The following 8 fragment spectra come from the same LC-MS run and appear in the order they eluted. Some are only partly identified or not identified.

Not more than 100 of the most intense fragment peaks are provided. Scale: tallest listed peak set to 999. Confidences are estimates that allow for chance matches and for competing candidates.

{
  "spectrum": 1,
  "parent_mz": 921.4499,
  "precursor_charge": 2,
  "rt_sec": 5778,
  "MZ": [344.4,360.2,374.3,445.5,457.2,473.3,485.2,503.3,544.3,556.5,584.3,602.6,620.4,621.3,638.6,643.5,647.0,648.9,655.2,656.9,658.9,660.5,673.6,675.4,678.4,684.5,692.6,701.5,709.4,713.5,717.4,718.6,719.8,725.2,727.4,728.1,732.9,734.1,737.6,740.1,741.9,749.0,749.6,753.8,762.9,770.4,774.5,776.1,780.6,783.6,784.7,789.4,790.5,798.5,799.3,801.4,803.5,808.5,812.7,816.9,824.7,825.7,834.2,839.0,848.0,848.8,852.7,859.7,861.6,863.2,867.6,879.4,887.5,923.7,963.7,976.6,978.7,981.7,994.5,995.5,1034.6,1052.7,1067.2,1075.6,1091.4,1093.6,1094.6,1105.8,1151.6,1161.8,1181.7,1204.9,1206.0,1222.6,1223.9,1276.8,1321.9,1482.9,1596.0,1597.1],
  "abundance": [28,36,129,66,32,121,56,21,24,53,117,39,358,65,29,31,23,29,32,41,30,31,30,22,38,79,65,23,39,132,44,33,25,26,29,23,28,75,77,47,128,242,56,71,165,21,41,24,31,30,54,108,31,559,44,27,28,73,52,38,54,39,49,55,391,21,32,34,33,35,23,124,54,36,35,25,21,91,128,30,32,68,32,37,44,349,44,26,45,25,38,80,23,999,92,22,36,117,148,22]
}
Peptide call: AVAN[+0.9840]HGSVAADVEPYLVE [probable]
Modified residues: deamidation on N4
Explained intensity: 53%
Bonds covered: 10 of 17
From protein: Elongation factor 3 (tef3, O94489)
Measured neutral mass: 1840.885 Da
Peaks accounted for: [(360.2, "y3"), (620.4, "y5"), (709.4, "a8"), (737.6, "b8"), (741.9, "b15(2+)"), (749.6, "y6"), (789.4, "b16-H2O(2+)"), (798.5, "b16(2+)"), (808.5, "b9"), (848.0, "b17(2+)"), (861.6, "b10-H2O"), (879.4, "b10"), (963.7, "y8"), (976.6, "b11-H2O"), (994.5, "b11"), (995.5, "b11 iso1"), (1034.6, "y9"), (1075.6, "b12-H2O"), (1093.6, "b12"), (1094.6, "b12 iso1"), (1204.9, "y11"), (1206.0, "y11 iso1"), (1222.6, "b13"), (1482.9, "b15"), (1596.0, "b16"), (1597.1, "b16 iso1")]

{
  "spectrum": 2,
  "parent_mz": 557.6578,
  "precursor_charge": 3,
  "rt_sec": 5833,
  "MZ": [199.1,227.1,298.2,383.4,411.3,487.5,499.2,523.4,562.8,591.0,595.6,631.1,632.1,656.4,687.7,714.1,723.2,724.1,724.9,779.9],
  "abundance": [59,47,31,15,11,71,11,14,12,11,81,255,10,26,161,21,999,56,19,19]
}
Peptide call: LIAIATN[+0.9840]GRIVPRFE [probable]
Modified residues: deamidation on N7
Explained intensity: 90%
Bonds covered: 5 of 14
From protein: T-complex protein 1 subunit epsilon (cct5, Q9UTM4)
Measured neutral mass: 1669.952 Da
Peaks accounted for: [(199.1, "a2"), (227.1, "b2"), (298.2, "b3"), (411.3, "b4"), (487.5, "y8(2+)"), (595.6, "y10(2+)"), (631.1, "y11(2+)"), (687.7, "y12(2+)"), (714.1, "y13-H2O(2+)"), (723.2, "y13(2+)")]

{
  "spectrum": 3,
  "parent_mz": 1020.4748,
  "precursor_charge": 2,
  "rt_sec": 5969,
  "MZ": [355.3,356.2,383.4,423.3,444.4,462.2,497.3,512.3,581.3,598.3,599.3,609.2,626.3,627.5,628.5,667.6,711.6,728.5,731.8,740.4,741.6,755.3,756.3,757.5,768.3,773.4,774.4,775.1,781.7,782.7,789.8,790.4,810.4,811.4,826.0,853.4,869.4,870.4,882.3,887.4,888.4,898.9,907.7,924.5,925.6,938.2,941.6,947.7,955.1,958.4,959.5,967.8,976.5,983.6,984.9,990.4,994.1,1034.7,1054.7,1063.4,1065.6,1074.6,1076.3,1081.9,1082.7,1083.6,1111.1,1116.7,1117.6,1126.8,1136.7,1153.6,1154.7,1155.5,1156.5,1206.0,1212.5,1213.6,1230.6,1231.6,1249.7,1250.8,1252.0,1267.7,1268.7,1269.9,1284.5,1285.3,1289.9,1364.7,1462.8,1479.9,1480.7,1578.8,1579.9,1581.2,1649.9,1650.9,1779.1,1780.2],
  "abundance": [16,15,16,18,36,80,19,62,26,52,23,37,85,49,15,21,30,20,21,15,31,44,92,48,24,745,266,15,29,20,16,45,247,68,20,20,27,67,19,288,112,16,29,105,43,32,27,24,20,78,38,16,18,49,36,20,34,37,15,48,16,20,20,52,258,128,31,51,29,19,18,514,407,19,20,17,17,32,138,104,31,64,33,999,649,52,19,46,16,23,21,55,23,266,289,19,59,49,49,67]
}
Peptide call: [+26.0157]-RGWGDLVNSAANPDVAENE [favoured]
Measured neutral mass: 2038.935 Da
Peaks accounted for: [(462.2, "y4"), (581.3, "b5-NH3"), (598.3, "b5"), (599.3, "b5 iso1"), (755.3, "y7-H2O"), (756.3, "y7-NH3"), (757.5, "y7-NH3 iso1"), (773.4, "y7"), (774.4, "y7 iso1"), (810.4, "b7"), (811.4, "b7 iso1"), (869.4, "y8-H2O"), (870.4, "y8-NH3"), (887.4, "y8"), (888.4, "y8 iso1"), (924.5, "b8"), (925.6, "b8 iso1"), (958.4, "y9"), (959.5, "y9 iso1"), (983.6, "a9"), (1082.7, "b10"), (1083.6, "b10 iso1"), (1153.6, "b11"), (1154.7, "b11 iso1"), (1230.6, "y12"), (1231.6, "y12 iso1"), (1249.7, "b12-H2O"), (1250.8, "b12-NH3"), (1267.7, "b12"), (1268.7, "b12 iso1"), (1364.7, "b13"), (1462.8, "b14-NH3"), (1578.8, "b15"), (1579.9, "b15 iso1"), (1649.9, "b16"), (1650.9, "b16 iso1")]

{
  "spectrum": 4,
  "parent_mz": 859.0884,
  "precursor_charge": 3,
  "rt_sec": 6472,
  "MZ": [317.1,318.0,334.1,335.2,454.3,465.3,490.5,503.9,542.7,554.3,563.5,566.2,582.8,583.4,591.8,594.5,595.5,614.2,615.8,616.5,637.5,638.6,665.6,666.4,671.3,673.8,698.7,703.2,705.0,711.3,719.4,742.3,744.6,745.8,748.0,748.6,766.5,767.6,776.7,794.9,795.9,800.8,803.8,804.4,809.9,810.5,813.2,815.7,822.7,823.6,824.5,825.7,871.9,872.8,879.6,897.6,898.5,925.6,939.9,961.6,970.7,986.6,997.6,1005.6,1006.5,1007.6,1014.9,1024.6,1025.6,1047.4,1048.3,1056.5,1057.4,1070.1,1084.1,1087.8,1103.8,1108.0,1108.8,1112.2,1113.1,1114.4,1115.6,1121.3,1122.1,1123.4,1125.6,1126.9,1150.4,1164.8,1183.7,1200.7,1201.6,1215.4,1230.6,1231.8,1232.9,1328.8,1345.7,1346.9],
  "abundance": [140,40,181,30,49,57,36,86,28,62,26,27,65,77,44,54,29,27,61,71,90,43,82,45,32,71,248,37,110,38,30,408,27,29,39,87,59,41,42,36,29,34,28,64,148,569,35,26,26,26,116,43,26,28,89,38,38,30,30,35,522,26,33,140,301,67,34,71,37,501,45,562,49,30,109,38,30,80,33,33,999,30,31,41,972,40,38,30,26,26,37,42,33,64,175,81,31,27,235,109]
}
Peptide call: [+26.0157]-TQVNQNITVTGYPGDKPVATMWE [uncertain]
Measured neutral mass: 2574.243 Da
Peaks accounted for: [(334.1, "y2"), (465.3, "y3"), (566.2, "y4"), (615.8, "y11(2+)"), (637.5, "y5"), (638.6, "y5 iso1"), (711.3, "b6"), (824.5, "b7"), (825.7, "b7 iso1"), (925.6, "b8"), (1005.6, "b19(2+)"), (1006.5, "b9-H2O"), (1024.6, "b9"), (1025.6, "b9 iso1"), (1056.5, "b20(2+)"), (1115.6, "y10-H2O"), (1125.6, "b10"), (1230.6, "y11"), (1231.8, "y11 iso1"), (1345.7, "b12"), (1346.9, "b12 iso1")]

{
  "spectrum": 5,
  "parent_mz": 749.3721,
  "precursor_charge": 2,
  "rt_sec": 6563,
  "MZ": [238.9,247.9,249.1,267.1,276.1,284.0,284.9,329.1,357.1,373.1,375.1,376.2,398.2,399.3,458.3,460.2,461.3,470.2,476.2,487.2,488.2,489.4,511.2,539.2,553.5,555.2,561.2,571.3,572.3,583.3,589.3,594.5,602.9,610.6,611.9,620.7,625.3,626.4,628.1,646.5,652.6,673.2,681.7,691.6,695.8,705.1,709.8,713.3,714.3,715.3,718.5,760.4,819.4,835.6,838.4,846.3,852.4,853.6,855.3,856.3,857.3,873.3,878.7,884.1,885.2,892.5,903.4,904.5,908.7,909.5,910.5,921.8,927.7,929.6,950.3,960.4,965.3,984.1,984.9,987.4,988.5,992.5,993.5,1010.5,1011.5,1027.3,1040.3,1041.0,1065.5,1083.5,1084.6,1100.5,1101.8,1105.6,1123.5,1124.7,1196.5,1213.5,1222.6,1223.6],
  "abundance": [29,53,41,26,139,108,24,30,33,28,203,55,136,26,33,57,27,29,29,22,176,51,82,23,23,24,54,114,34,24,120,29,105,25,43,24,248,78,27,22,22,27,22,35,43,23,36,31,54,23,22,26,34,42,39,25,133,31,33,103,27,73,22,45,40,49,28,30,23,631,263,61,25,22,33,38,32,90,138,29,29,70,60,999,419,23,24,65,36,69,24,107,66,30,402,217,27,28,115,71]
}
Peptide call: N[+0.9840]C[+57.0215]VITGNLNILEH [secure]
Modified residues: deamidation on N1 and carbamidomethylation on C2
Explained intensity: 71%
Bonds covered: 10 of 12
From protein: Probable UTP--glucose-1-phosphate uridylyltransferase (fyu1, P78811)
Measured neutral mass: 1496.730 Da
Peaks accounted for: [(267.1, "y2-H2O"), (276.1, "b2"), (357.1, "b3-H2O"), (375.1, "b3"), (376.2, "b3 iso1"), (398.2, "y3"), (399.3, "y3 iso1"), (460.2, "a4"), (470.2, "b4-H2O"), (488.2, "b4"), (489.4, "b4 iso1"), (511.2, "y4"), (571.3, "b5-H2O"), (589.3, "b5"), (602.9, "y11-H2O(2+)"), (625.3, "y5"), (626.4, "y5 iso1"), (760.4, "b7"), (852.4, "y7"), (855.3, "b8-H2O"), (856.3, "b8-NH3"), (857.3, "b8-NH3 iso1"), (873.3, "b8"), (909.5, "y8"), (910.5, "y8 iso1"), (987.4, "b9"), (992.5, "y9-H2O"), (1010.5, "y9"), (1011.5, "y9 iso1"), (1083.5, "b10-NH3"), (1084.6, "b10-NH3 iso1"), (1100.5, "b10"), (1105.6, "y10-H2O"), (1123.5, "y10"), (1124.7, "y10 iso1"), (1213.5, "b11"), (1222.6, "y11"), (1223.6, "y11 iso1")]

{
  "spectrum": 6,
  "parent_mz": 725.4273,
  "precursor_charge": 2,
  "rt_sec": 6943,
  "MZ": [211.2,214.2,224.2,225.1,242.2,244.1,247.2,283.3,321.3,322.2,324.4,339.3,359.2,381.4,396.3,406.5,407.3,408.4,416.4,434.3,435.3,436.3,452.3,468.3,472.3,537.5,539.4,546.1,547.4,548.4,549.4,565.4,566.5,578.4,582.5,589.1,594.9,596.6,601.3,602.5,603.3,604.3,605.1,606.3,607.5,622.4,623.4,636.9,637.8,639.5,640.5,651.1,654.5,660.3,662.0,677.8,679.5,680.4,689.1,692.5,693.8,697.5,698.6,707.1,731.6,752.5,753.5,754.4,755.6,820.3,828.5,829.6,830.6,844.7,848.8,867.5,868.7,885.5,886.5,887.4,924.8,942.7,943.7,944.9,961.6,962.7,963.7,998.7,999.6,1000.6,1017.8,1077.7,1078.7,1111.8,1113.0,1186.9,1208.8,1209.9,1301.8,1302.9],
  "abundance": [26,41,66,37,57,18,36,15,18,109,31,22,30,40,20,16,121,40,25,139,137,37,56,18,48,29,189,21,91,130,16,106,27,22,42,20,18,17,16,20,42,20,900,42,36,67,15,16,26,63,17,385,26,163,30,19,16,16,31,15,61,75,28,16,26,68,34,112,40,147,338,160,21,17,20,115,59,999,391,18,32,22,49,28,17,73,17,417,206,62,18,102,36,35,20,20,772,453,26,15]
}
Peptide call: QLPILGPKIGWDL [secure]
Modified residues: none
Explained intensity: 67%
Bonds covered: 9 of 12
From protein: Tryptophan synthase (trp2, O13831)
Measured neutral mass: 1448.840 Da
Cleavage: one end was not made by the enzyme
Peaks accounted for: [(214.2, "a2"), (224.2, "b2-H2O"), (242.2, "b2"), (247.2, "y2"), (322.2, "b3-NH3"), (339.3, "b3"), (434.3, "b4-H2O or y8-H2O(2+)"), (452.3, "b4"), (537.5, "a5"), (547.4, "b5-H2O"), (548.4, "b5-NH3"), (549.4, "b5-NH3 iso1"), (565.4, "b5"), (566.5, "b5 iso1"), (603.3, "y5"), (604.3, "y5 iso1"), (605.1, "y11(2+)"), (622.4, "b6"), (623.4, "b6 iso1"), (660.3, "b12(2+)"), (731.6, "y6"), (828.5, "y7"), (867.5, "y8-H2O"), (868.7, "y8-H2O iso1"), (885.5, "y8"), (886.5, "y8 iso1"), (942.7, "b9-H2O"), (943.7, "b9-NH3"), (944.9, "b9-NH3 iso1"), (998.7, "y9"), (999.6, "y9 iso1"), (1111.8, "y10"), (1113.0, "y10 iso1"), (1208.8, "y11"), (1209.9, "y11 iso1"), (1301.8, "b12-NH3"), (1302.9, "b12-NH3 iso1")]

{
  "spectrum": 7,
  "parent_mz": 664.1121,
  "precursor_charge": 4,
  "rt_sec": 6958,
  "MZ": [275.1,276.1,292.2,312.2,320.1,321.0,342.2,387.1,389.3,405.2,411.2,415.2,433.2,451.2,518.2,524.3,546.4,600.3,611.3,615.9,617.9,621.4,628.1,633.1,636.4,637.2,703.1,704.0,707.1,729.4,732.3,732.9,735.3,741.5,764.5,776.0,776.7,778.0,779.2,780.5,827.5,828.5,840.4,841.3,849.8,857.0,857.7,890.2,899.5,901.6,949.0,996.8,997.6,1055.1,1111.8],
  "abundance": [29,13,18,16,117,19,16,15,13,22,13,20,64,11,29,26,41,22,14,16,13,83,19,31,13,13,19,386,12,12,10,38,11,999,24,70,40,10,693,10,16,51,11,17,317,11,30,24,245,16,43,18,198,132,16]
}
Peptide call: N[+0.9840]GFILDPVVFSPQHTVGDVLKIKE [probable]
Modified residues: deamidation on N1
Explained intensity: 63%
Bonds covered: 7 of 23
From protein: Inosine-5'-monophosphate dehydrogenase (gua1, O14344)
Measured neutral mass: 2652.419 Da
Peaks accounted for: [(320.1, "b3"), (405.2, "a4"), (415.2, "b4-H2O"), (433.2, "b4"), (546.4, "b5"), (741.5, "y20(3+) or b7-NH3"), (776.0, "y14(2+)"), (779.2, "y21(3+)"), (849.8, "y15(2+)"), (890.2, "y16-H2O(2+)"), (899.5, "y16(2+)"), (949.0, "y17(2+)")]

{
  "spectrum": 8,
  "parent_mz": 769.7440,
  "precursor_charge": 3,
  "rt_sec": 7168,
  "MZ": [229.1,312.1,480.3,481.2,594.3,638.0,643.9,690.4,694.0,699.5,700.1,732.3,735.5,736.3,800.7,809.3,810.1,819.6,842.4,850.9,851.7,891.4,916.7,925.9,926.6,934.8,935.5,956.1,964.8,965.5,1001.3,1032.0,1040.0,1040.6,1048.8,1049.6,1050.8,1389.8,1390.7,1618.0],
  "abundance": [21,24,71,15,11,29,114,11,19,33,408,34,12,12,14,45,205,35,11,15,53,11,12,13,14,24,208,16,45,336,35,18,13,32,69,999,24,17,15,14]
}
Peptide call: [+26.0157]-LAPAPVDPSVHKWFYISGSPL [uncertain]
Measured neutral mass: 2306.210 Da
Peaks accounted for: [(229.1, "y2"), (643.9, "y17(3+)"), (690.4, "b7"), (700.1, "y19(3+)"), (809.3, "y14(2+)")]

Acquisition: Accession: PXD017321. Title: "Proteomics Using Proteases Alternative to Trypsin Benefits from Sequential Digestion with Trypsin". The sample was obtained from Schizosaccharomyces pombe OY26. Conditions of this sample: strain: oy26; material: whole cell lysate; extract: in-gel digest with GluC. The digestion used Glu-C. Instrument used: LTQ Orbitrap Elite. Fragmentation used: CID. MS2 resolution: low (0.5 m/z tolerance).